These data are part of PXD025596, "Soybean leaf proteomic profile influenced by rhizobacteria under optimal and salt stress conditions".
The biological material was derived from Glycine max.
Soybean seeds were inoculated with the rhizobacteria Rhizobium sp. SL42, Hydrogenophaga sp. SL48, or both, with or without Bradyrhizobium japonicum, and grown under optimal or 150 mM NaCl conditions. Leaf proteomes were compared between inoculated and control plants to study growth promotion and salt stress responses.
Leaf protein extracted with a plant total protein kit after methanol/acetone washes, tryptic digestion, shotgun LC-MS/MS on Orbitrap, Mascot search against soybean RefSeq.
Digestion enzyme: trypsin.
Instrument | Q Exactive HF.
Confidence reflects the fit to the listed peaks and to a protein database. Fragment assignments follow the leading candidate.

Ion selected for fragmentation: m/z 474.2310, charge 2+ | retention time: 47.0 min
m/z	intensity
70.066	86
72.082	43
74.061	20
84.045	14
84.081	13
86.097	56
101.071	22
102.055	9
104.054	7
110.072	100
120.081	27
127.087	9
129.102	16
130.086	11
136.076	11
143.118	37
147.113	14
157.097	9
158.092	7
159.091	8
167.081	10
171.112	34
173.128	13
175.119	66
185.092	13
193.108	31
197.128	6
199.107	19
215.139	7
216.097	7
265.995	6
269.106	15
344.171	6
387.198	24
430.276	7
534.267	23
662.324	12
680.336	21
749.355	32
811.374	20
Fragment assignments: [(70.066, "immonium P"), (74.061, "a1"), (84.045, "immonium Q-NH3"), (101.071, "immonium Q"), (120.081, "immonium F"), (158.092, "y1-NH3"), (171.112, "a2"), (175.119, "y1"), (199.107, "b2"), (387.198, "y3"), (534.267, "y4"), (662.324, "y5"), (749.355, "y6")]
Leading candidate: TPSQFPDR
Confidence: 0.99
Alternatives: none found
Elemental formula: C41H62N12O14; Precursor mass error: -3.6 ppm; Explained intensity: 43%; Cleavages seen: 5 of 7; Source protein: Glycosyltransferase (LOC100815146, I1JE14); Protein positions: 179-186; Taxon: Glycine max; Neutral mass: 946.447 Da; Order taken from the database: T1-P2, P6-D7